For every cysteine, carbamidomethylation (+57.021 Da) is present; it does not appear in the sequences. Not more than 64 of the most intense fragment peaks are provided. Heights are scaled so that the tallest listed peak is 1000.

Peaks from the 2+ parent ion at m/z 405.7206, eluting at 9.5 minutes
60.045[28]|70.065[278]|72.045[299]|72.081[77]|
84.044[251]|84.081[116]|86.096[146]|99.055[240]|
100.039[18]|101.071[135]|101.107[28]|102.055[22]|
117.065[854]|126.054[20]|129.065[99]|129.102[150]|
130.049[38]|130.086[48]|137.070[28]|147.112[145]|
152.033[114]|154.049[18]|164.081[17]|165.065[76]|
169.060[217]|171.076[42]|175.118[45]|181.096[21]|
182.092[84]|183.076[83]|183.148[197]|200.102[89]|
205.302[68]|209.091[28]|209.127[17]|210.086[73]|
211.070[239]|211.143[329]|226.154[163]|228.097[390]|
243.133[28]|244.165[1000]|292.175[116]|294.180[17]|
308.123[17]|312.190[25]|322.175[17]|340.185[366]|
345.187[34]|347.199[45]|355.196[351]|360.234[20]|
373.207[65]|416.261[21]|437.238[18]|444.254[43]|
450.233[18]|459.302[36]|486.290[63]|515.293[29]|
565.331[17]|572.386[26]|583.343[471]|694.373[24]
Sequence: (+42.01)-GQPLEPK, medium, 70%
Measured neutral mass: 809.427 Da
Ion assignments: imm(P) at 70.07 | a1 at 72.05 | imm(E-H2O) at 84.04 | imm(K-NH3) at 84.08 | imm(L/I) at 86.10 | b1 at 100.04 | imm(Q) at 101.07 | imm(K) at 101.11 | imm(E) at 102.06 | y1-H2O at 129.10 | y1-NH3 at 130.09 | y1 at 147.11 | int(PL-CO) at 183.15 | a2 at 200.10 | b2-H2O at 210.09 | b2-NH3 at 211.07 | int(PL) at 211.14 | y2-H2O at 226.15 | b2 at 228.10 | int(LE) at 243.13 | y2 at 244.17 | y5^2+ at 292.18 | b3-NH3 at 308.12 | int(PLE-H2O) at 322.18 | int(PLE) at 340.19 | y6-H2O^2+ at 347.20 | y3-H2O at 355.20 | y3 at 373.21 | int(PLEP) at 437.24 | y4 at 486.29 | y5-H2O at 565.33 | y5 at 583.34 | y6-NH3 at 694.37

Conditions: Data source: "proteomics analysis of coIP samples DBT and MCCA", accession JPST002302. Organism(s): Mus musculus. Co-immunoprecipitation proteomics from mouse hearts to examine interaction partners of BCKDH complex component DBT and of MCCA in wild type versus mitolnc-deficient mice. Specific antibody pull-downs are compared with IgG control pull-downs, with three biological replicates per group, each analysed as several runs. Experimental condition: genotype: wild type; treatment: anti-DBT antibody pull-down. Proteolytic enzyme: trypsin. Instrument = Q Exactive; fragmentation = HCD.